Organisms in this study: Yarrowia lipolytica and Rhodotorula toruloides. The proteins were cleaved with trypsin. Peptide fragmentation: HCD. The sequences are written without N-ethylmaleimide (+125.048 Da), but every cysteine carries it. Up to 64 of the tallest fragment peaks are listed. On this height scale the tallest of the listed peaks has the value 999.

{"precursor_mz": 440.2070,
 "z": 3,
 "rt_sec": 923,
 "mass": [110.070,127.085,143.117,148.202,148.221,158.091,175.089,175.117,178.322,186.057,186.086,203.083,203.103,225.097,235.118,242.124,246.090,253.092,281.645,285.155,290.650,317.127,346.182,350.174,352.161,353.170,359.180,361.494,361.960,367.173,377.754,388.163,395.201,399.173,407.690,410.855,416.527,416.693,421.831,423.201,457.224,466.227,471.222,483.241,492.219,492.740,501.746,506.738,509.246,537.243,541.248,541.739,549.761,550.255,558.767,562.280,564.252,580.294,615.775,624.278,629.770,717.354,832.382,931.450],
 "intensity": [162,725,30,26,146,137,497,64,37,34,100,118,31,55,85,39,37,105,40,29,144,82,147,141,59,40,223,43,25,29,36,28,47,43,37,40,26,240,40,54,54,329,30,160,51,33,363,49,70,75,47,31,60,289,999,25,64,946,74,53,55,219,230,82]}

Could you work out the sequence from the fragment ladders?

The precursor m/z of 440.2070 at charge 3+ translates to a neutral mass of 1317.599 Da.

The y ions, taken from the C-terminus, build up from water plus a proton (19.018):
y1 175.117: +156.099 = R
y? 346.182: +171.065 = possibly G + N
y? 483.241: +137.059 = H
y? 580.294: +97.053 = P
y? 717.354: +137.060 = H
y? 832.382: +115.028 = D
y? 931.450: +99.068 = V
Mass difference, last y ion to MH+: 387.16 = a stretch of undetermined residues

From a start of one proton (1.007), the b ions read from the N-terminal end:
b2 203.083: +202.076 = possibly A + M, or D + S, or T + T
b3 317.127: +114.044 = N
b4 388.163: +71.036 = A

These singly charged ions give only part of the sequence: <202.076>NAVDHPH<171.065>R.

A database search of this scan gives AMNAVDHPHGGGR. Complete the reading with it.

202.076: AM, 202.078 by calculation
171.065: GGG, 171.064 by calculation
Total: 1317.600 Da calculated, 1317.599 Da from the precursor.

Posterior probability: 0.99
Assignments: 175.117: y1; 346.182: y4; 483.241: y5; 242.124: y5^2+; 580.294: y6; 290.650: y6^2+; 717.354: y7; 359.180: y7^2+; 832.382: y8; 416.693: y8^2+; 931.450: y9; 466.227: y9^2+; 501.746: y10^2+; 558.767: y11^2+; 416.527: y12^3+; 203.083: b2; 317.127: b3; 388.163: b4; 158.091: y1-NH3; 407.690: y8-H2O^2+; 457.224: y9-H2O^2+; 492.740: y10-H2O^2+; 549.761: y11-H2O^2+; 550.255: y11-NH3^2+; 615.775: y12-NH3^2+; 175.089: a2; 186.086: NA internal; 225.097: DH-CO internal; 235.118: HP internal; 246.090: MN internal; 253.092: DH internal; 285.155: NAV internal; 352.161: VDH internal; 423.201: AVDH internal; 110.070: immonium H